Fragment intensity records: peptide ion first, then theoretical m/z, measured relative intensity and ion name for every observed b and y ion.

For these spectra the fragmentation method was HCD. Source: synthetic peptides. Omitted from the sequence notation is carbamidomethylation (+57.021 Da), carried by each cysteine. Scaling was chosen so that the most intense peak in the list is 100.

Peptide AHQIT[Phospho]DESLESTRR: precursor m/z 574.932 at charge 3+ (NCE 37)
175.119 30 y1
209.103 100 b2
260.154 10 y4++
324.675 2 y5++
337.162 23 b3
381.217 3 y6++
424.733 19 y7++
450.246 3 b4
489.254 58 y8++
519.300 8 y4
546.768 16 y9++
648.342 6 y5
761.426 2 y6

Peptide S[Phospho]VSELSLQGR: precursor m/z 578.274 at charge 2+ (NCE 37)
175.119 13 y1
232.140 18 y2
267.074 7 b2
354.106 3 b3
360.199 19 y3
473.283 24 y4
560.315 100 y5
673.399 79 y6
802.442 27 y7
889.474 45 y8

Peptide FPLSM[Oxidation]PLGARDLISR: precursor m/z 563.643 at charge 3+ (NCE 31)
175.119 3 y1
245.128 22 b2
358.213 5 b3
444.257 3 y8++
488.319 6 y4
549.325 43 y10++
592.280 2 b5
622.843 15 y11++
657.847 3 b12++
666.359 100 y12++
714.389 3 b13++
722.901 88 y13++
771.427 37 y14++

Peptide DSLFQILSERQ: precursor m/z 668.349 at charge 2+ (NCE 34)
147.076 6 y1
203.066 17 b2
303.178 17 y2
316.150 40 b3
316.672 1 y5++
432.220 14 y3
463.219 16 b4
519.252 72 y4
591.277 8 b5
632.336 100 y5
704.361 6 b6
745.420 82 y6
873.479 72 y7
1020.547 41 y8
1133.631 3 y9
1189.621 1 b10

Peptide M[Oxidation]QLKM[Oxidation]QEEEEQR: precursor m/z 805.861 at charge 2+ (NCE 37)
175.119 33 y1
276.101 100 b2
303.178 71 y2
389.185 63 b3
432.220 25 y3
517.280 4 b4
561.263 31 y4
611.772 13 y9++
668.314 12 y10++
690.305 48 y5
732.343 4 y11++
819.348 42 y6
947.406 75 y7
1094.442 37 y8
1222.537 19 y9
1335.621 13 y10

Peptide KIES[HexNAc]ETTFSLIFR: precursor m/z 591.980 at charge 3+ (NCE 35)
175.119 43 y1
242.186 28 b2
322.187 36 y2
371.229 30 b3
435.271 57 y3
548.355 38 y4
635.388 100 y5
670.335 9 b10++
782.456 81 y6
883.504 60 y7
984.551 89 y8
1113.594 40 y9
1452.747 4 b11

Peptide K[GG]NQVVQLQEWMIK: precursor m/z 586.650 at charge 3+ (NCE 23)
147.113 27 y1
260.197 9 y2
292.661 21 b4++
342.195 39 b5++
391.237 7 y3
406.225 45 b6++
417.713 9 y6++
462.767 26 b7++
474.255 24 y7++
485.247 19 b3
538.284 26 y8++
584.315 100 b4
587.818 9 y9++
591.317 15 b9++
683.383 64 b5
706.359 51 y5
749.877 9 b11++
806.419 13 b12++
811.442 54 b6
834.418 87 y6
924.526 13 b7
947.502 73 y7
1075.560 47 y8
1174.629 8 y9

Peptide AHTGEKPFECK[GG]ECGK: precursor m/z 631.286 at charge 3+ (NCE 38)
147.113 9 y1
204.134 15 y2
209.103 100 b2
310.151 11 b3
364.165 23 y3
493.208 12 y4
496.215 3 b5
624.310 3 b6
634.774 10 y9++
698.821 6 y10++
735.345 16 y5
791.853 5 y12++
842.377 8 y13++
895.376 18 y6
1024.419 16 y7
1171.487 12 y8
1268.540 42 y9

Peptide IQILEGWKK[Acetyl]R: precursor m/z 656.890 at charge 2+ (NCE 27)
175.119 12 y1
242.150 100 b2
345.224 11 y2
355.234 59 b3
423.235 2 y6++
468.318 9 b4
473.319 11 y3
479.777 14 y7++
536.319 61 y8++
597.361 8 b5
600.348 41 y9++
659.399 11 y4
716.420 60 y5
840.461 2 b7
845.463 61 y6
958.547 74 y7
1071.631 96 y8
1138.662 5 b9
1199.690 3 y9

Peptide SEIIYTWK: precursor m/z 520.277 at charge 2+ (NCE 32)
147.113 21 y1
217.082 100 b2
330.166 24 b3
333.192 33 y2
355.697 1 y5++
434.240 31 y3
443.250 2 b4
597.303 64 y4
710.387 65 y5
823.471 66 y6
952.514 2 y7

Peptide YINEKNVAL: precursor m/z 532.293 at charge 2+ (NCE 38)
132.102 100 y1
203.139 55 y2
277.155 61 b2
391.198 30 b3
520.240 26 b4
544.345 29 y5
648.335 17 b5
673.388 9 y6
762.378 88 b6
787.431 30 y7
861.446 24 b7
900.515 5 y8
932.484 5 b8